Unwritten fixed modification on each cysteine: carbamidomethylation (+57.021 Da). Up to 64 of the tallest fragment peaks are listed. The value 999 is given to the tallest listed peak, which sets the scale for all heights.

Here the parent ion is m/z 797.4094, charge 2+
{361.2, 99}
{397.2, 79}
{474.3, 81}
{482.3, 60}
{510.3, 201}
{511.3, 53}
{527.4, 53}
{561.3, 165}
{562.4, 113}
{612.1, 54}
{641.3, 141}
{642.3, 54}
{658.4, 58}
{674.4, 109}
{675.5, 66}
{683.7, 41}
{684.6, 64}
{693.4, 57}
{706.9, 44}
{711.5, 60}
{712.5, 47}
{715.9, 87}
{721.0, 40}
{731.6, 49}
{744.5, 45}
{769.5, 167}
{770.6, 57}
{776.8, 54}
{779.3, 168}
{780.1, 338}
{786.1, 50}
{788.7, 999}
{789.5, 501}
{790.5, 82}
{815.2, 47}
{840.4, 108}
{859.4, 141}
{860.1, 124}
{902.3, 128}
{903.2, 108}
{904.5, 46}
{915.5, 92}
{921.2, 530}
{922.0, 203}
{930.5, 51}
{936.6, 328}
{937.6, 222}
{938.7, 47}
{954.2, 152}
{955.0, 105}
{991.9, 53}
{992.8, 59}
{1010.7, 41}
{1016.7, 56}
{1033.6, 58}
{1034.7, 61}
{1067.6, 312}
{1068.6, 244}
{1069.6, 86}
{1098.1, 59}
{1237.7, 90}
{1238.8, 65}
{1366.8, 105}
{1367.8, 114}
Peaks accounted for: y2 +WR = 361.2; y3 +I = 474.3; y4 +S = 561.3; y5 +L = 674.4; y6 +D = 789.5; y7 +F = 936.6; y8 +M = 1067.6; y10 +GL = 1237.7; y11 +E = 1366.8; b5 = 527.4; b6 +M = 658.4; b9 +FDL = 1033.6; b4-NH3 = 397.2; b5-NH3 = 510.3; b6-NH3 = 641.3; b9-NH3 = 1016.7; precursor-H2O++ = 788.7; b5-NH3 M+1 = 511.3; b6-NH3 M+1 = 642.3; y6 M+1 = 790.5; y7 M+1 = 937.6; y8 M+1 = 1068.6; y10 M+1 = 1238.8
Candidates:
  QVEGLMFDLSIWR 99%
Mods: none; Molecular formula: C73H112N18O20S; Calculated mass: 1592.8021 Da; Precursor error: +1.3 ppm; Intensity explained: 51%; Bond coverage: 9 of 12; Neutral mass: 1592.804 Da

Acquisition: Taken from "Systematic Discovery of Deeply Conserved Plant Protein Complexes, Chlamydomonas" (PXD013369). The analysed material came from Chlamydomonas reinhardtii. Experimental condition: run type: fraction series; strain: UTEX 2337 (cell wall-less); material: whole cells; extract: nuclear extract (CelLytic PN kit); method: size exclusion fractionation (BioSep-SEC-s4000), Orbitrap Fusion; fraction: 27. The protease here was trypsin. The fragment scans are low resolution (about ±0.5 m/z).